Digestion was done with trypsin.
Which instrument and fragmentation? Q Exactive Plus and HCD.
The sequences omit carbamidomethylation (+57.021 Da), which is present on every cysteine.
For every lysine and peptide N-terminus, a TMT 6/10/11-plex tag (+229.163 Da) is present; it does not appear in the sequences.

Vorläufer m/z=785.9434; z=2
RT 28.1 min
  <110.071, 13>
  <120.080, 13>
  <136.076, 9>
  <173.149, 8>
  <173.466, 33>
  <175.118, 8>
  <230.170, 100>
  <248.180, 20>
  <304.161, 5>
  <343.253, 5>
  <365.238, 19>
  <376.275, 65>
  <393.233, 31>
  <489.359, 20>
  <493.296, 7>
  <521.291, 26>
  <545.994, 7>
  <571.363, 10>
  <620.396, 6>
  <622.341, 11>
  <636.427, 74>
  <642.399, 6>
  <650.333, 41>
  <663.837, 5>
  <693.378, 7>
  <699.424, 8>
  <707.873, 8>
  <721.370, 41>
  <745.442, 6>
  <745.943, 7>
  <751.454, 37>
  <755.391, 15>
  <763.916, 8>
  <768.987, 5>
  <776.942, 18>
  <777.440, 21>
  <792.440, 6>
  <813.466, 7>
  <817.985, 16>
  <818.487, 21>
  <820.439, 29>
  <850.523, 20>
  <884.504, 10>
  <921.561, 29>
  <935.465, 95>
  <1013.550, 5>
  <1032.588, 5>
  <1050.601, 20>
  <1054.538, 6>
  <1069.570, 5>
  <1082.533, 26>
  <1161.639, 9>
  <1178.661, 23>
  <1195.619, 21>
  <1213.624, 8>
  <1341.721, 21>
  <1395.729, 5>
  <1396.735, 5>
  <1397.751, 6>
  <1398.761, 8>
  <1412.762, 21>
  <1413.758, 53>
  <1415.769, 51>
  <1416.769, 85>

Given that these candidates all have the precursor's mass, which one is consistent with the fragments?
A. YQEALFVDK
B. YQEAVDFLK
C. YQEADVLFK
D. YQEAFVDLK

Selected: B, YQEAVDFLK.

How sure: firm, 99%
Matched peaks:
230.17	whole tag
935.47	b6
636.43	y3
376.28	y1
650.33	b3
721.37	b4
751.45	y4
393.23	b1
820.44	b5
921.56	y6
521.29	b2
1082.53	b7
1178.66	y8
777.44	precursor-NH3^2
1195.62	b8
1050.60	y7
489.36	y2
850.52	y5
365.24	a1
776.94	precursor-H2O^2
120.08	Imm-F
622.34	a3
1161.64	y8-NH3
136.08	Imm-Y
693.38	a4
493.30	a2
792.44	a5
1054.54	a7
1032.59	y7-H2O